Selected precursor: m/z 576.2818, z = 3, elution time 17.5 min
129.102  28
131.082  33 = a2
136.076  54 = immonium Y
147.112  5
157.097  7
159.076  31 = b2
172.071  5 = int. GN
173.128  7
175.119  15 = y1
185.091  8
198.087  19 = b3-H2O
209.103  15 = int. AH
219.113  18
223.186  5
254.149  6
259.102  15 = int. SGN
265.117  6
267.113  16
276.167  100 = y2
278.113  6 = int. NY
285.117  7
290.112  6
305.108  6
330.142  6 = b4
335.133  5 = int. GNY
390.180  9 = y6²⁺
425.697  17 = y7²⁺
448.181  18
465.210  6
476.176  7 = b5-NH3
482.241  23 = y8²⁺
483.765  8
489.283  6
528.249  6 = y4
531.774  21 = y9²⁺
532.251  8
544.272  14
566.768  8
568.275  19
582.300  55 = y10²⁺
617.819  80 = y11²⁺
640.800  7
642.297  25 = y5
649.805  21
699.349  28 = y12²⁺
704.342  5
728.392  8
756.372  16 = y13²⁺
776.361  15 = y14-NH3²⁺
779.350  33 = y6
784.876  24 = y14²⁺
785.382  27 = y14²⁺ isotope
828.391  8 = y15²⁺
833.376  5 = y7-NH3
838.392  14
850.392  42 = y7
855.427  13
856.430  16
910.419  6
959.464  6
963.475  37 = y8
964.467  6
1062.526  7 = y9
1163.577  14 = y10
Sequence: ASGNYATVIAHNHDTR [0.99]
Modified residues: none | Molecular formula: C72H111N25O25 | Error: +3.1 ppm | Cleavages seen: 14 of 15 | Protein match: Large ribosomal subunit protein uL2 (PSYICH_LOCUS1052, A0A9P0CE71) | Stretches of unproven order: H13-D14

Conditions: The sample derives from Psylliodes chrysocephalus. Proteolysis: trypsin. Fragment spectra were generated by HCD and measured on Q Exactive.